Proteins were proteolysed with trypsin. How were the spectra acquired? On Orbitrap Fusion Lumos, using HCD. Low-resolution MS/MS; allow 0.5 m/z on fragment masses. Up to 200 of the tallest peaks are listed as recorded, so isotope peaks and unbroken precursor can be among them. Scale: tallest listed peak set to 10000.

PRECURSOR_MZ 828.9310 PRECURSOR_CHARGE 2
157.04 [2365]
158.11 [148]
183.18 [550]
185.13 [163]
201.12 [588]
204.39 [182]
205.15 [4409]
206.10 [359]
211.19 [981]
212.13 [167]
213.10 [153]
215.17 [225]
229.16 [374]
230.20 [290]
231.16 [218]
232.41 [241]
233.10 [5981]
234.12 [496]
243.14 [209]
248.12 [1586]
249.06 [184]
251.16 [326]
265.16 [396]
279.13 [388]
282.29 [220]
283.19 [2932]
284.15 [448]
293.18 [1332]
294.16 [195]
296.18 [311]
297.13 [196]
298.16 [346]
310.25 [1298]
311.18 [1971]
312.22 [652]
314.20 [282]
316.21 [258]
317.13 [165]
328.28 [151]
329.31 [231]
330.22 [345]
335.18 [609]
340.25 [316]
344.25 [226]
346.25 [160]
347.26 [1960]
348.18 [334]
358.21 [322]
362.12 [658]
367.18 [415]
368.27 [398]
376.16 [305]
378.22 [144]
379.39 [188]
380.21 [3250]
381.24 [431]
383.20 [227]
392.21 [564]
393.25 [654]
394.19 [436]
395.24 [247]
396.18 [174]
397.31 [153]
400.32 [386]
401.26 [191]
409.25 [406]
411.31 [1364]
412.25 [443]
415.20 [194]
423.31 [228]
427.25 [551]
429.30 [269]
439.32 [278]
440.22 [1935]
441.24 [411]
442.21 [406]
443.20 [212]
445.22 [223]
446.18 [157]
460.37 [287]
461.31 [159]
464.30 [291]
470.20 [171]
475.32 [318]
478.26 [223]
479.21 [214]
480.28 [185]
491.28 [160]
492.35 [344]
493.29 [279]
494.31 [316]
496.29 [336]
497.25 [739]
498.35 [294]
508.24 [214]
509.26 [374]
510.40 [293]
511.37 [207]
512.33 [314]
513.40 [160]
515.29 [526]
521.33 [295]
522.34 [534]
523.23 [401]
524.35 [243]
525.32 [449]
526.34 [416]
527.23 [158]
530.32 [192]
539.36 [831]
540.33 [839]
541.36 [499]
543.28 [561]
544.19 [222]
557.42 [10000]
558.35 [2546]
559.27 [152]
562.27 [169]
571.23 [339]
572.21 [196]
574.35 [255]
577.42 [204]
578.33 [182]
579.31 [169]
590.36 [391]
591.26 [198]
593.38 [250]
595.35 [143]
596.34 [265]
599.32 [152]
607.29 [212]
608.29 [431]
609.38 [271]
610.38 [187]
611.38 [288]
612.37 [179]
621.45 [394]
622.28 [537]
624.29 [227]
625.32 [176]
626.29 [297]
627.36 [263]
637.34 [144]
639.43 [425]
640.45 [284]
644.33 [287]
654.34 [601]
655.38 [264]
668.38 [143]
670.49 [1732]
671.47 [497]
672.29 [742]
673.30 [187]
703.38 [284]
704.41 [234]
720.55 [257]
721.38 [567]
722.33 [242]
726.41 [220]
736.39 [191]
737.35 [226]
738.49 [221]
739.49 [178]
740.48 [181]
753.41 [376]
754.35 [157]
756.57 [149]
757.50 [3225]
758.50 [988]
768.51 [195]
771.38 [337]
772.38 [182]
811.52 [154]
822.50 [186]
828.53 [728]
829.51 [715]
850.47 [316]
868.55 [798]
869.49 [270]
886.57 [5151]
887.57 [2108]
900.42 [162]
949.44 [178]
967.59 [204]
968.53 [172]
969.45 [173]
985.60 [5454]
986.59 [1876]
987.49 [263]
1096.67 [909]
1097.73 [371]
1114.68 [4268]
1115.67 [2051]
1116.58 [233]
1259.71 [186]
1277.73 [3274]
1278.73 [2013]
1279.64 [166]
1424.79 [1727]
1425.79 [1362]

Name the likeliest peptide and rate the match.
TMFYEVESLPIVTK, secure, 99%

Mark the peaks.
557.42 (y5); 233.10 (b2); 985.60 (y9); 886.57 (y8); 205.15 (a2); 1114.68 (y10); 1277.73 (y11); 380.21 (b3); 757.50 (y7); 558.35 (y5 13C); 887.57 (y8 13C); 1115.67 (y10 13C); 1278.73 (y11 13C); 347.26 (y3); 986.59 (y9 13C); 670.49 (y6); 1424.79 (y12); 248.12 (y2); 1425.79 (y12 13C); 758.50 (y7 13C); 1096.67 (y10-H2O); 540.33 (y5-NH3); 539.36 (y5-H2O); 868.55 (y8-H2O); 672.29 (b5); 362.12 (b3-H2O); 654.34 (b5-H2O); 543.28 (b4); 515.29 (a4); 671.47 (y6 13C); 525.32 (b4-H2O); 381.24 (b3 13C); 753.41 (b6-H2O); 330.22 (y3-NH3); 771.38 (b6); 644.33 (a5); 460.37 (y4); 655.38 (b5-H2O 13C); 215.17 (b2-H2O); 544.19 (b4 13C); 967.59 (y9-H2O); 673.30 (b5 13C); 772.38 (b6 13C); 754.35 (b6-H2O 13C)

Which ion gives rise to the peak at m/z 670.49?
m/z 670.49, ion y6, the last 6 residues (LPIVTK), charge 1+.